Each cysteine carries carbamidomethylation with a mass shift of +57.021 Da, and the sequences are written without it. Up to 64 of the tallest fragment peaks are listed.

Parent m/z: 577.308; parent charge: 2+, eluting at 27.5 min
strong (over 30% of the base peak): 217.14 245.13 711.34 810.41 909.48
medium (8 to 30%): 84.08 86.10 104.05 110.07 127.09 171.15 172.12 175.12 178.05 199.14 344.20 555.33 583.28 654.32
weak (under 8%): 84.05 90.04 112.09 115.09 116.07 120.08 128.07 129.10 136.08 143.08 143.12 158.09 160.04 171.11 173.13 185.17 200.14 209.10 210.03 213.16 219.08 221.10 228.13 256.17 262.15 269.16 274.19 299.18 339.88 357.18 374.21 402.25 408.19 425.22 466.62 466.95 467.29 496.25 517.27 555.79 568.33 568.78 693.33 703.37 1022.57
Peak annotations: 86.10 -> L/I immonium; 104.05 -> M immonium; 112.09 -> R-17 immonium; 136.08 -> Y immonium; 158.09 -> y1-17; 171.15 -> internal VV-28; 175.12 -> y1; 185.17 -> internal IV-28; 199.14 -> internal VV; 213.16 -> internal IV; 217.14 -> a2; 228.13 -> internal VGA; 245.13 -> b2; 256.17 -> internal VVG; 262.15 -> y2; 344.20 -> b3; 408.19 -> y3-17; 425.22 -> y3; 496.25 -> y4; 583.28 -> y5; 654.32 -> y6; 693.33 -> y7-18; 711.34 -> y7; 810.41 -> y8; 909.48 -> y9; 1022.57 -> y10
Peptide: MIVVGASAYSR
How sure: 0.99
Monoisotopic mass: 1152.5961 Da
Backbone bonds with an ion: 10 of 10
Order not shown by the fragments: none

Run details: Sampled organism(s): Candidatus Nitrospira inopinata. Protease for the digest: trypsin. The fragmentation method was HCD, and the measurements were made on Q Exactive HF.